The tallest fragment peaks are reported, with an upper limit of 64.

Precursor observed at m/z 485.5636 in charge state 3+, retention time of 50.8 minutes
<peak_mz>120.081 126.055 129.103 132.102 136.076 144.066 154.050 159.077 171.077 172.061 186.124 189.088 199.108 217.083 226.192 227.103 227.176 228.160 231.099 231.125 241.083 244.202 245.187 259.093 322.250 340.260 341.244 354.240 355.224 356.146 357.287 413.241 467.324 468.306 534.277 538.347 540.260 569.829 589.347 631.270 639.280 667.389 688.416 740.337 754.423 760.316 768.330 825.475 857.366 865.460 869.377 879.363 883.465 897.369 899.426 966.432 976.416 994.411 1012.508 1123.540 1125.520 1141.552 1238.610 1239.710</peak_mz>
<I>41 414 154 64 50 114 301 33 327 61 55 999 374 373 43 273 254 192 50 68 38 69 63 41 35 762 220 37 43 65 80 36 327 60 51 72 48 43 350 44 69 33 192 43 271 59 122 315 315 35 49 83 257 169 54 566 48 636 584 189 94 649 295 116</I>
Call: SEPEEESERHIL
Confidence in the match: confident
Calculated mass: 1453.6685 Da
Precursor mass error: +0.3 ppm
Matched intensity: 35%
Bonds covered: 9 of 11
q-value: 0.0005
Protein: E3 ubiquitin-protein ligase RNF213 (RNF213, Q63HN8)
Residues: 1258-1269
Species: Homo sapiens
Ions assigned: y_1 at 132.102, y_2 at 245.187, y_4 at 538.347, y_5 at 667.389, y_6 at 754.423, y_7 at 883.465, y_8 at 1012.508, y_9 at 1141.552, y_10 at 1238.610, b_2 at 217.083, y_2-H2O at 227.176, y_7-H2O at 865.460, y_9-H2O at 1123.540, a_2 at 189.088, int EPE at 356.146

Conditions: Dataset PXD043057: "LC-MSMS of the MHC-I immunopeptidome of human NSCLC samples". Biological source: Homo sapiens. Sample details: material: lung tumor tissue; clinical group: non-small cell lung carcinoma; extract: MHC class I immunoprecipitation (W6/32), eluted peptides. No protease was used to prepare these peptides. Instrument of acquisition: orbitrap.